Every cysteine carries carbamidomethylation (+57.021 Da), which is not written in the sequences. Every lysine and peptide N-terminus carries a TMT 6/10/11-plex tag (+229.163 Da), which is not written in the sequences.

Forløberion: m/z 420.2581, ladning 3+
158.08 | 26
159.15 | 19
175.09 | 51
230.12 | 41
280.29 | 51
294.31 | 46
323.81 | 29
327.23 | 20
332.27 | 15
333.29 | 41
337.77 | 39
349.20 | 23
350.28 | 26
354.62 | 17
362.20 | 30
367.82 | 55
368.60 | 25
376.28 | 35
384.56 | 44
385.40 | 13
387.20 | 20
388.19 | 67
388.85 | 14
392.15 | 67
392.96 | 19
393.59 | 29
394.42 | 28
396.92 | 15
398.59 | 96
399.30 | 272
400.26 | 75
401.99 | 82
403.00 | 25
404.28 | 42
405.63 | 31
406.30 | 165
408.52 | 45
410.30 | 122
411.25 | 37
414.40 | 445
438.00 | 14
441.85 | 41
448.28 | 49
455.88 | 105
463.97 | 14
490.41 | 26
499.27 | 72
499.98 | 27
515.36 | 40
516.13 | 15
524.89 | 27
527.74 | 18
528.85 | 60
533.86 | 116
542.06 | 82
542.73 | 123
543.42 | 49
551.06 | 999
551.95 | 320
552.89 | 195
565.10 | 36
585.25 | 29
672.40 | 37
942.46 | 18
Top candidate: KSHVSSR
Confidence in the match: very high
Alternatives: none
PTMs: only the fixed ones
Elemental formula: C48[13C]8H97N15[15N]2O15
Calculated mass: 1257.7559 Da
Precursor mass error: -2.7 ppm
Share of listed intensity explained: 25%
Protein: Serine/arginine repetitive matrix 2 (Srrm2, A0A8I6A2Y2)
Taxon: Rattus norvegicus
Precursor neutral mass: 1257.752 Da
Identified fragments: 349.20 y(3), 448.28 y(4), 585.25 y(5), 672.40 y(6), 406.30 b(3)^2+, 455.88 b(4)^2+, 499.27 b(5)^2+, 542.73 b(6)^2+, 158.08 y(1)-NH3, 533.86 b(6)-H2O^2+, 414.40 precursor-H2O^3+

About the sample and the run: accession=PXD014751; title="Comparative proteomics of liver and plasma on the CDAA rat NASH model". The biological source of the sample is Rattus norvegicus. Recorded for this sample: strain: Han Wistar (RjHan:WI); time: 12 weeks on diet; diet: CDAA and CSAA animals mixed in one TMT plex. Proteolytic enzyme: trypsin. The instrument in this experiment was Orbitrap Fusion Lumos; ions were fragmented by CID. Fragment tolerance: 0.5 m/z.